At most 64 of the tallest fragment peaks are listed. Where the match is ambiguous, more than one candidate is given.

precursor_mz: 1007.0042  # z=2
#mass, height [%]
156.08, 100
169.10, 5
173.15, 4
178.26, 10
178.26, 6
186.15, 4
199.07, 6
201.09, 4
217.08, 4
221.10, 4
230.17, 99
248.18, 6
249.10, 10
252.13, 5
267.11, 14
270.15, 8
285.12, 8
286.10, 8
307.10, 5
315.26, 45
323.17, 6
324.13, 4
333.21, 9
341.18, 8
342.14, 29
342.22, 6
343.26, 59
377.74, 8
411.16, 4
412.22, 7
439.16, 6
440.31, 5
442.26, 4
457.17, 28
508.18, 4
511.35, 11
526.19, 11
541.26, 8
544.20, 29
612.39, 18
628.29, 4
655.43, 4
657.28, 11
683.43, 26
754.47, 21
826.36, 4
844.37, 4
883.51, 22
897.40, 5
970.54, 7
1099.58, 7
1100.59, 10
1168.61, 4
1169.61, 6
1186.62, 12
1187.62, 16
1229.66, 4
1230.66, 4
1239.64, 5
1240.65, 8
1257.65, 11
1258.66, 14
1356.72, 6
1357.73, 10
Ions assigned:
y1 +H	156.08
y2 +E	285.12
y3 +G	342.14
y4 +N(deam)	457.17
y5 +S	544.20
y6 +I	657.28
b1 +(tmt)-L	343.26
b2 +P	440.31
b3 +A	511.35
b4 +T	612.39
b5 +A	683.43
b6 +A	754.47
b7 +E	883.51
b8 +S	970.54
b9 +E	1099.58
b10 +S	1186.62
b11 +A	1257.65
b12 +V	1356.72
y2-18	267.11
y3-18	324.13
y4-18	439.16
y5-18	526.19
y9-17	897.40
b10-18	1168.61
b11-18	1239.64
a1	315.26
a5	655.43
a11	1229.66
int(PA)	169.10
int(ES-18)	199.07
int(AE)	201.09
int(ES)	217.08
int(PAT-18)	252.13
int(PAT)	270.15
int(PATA)	341.18
int(PATAA)	412.22
int(PATAAE)	541.26
intact tag	230.17
b10 iso1	1187.62
a11 iso1	1230.66
b11-18 iso1	1240.65
b11 iso1	1258.66
Sequence: (tmt)-LPATAAESESAVISN(deam)GEH - 0.99
Modifications: a TMT 6/10/11-plex tag on the N-terminus and deamidation on N15 | Formula: C82[13C]4H138N21[15N]O33 | Backbone bonds with an ion: 17 of 17 | Protein: Hydroxymethylglutaryl-CoA synthase, cytoplasmic (HMGCS1, P13704) | Protein positions: 503-520 | Precursor neutral mass: 2011.994 Da

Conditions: Sample origin: Cricetulus griseus. Sample conditions: tmt channels: CHO-K1-IgG cells, CHL-YN-IgG cells, lung tissue (triplicates); fraction: 24. Cleaved with trypsin. The instrument was Orbitrap Fusion Lumos, and the fragmentation method was HCD.